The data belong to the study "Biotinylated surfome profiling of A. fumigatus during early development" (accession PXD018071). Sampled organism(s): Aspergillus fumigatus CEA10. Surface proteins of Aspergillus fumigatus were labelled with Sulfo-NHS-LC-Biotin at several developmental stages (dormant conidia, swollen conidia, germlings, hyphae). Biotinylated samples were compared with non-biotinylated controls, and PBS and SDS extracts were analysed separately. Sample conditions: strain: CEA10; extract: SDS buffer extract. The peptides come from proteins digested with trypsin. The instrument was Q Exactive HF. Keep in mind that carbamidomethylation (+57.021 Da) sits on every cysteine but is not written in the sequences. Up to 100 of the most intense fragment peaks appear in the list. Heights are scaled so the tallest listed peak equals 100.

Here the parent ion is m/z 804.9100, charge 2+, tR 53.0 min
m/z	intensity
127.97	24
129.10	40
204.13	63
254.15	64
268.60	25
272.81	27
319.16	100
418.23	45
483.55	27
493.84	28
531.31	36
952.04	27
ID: GTIETYDQGLIVN[Deamidated]GK 90%
Modifications: deamidation on N13 | Molecular formula: C70H113N17O26 | Theoretical neutral mass: 1607.8043 Da | Backbone bonds with an ion: 4 of 14 | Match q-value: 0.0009 | Precursor neutral mass: 1607.805 Da | Order not shown by the fragments: G1-L10, G14-K15
Peak annotations: y1-H2O at 129.10, y2 at 204.13, b3-H2O at 254.15, y3 at 319.16, y4 at 418.23, y5 at 531.31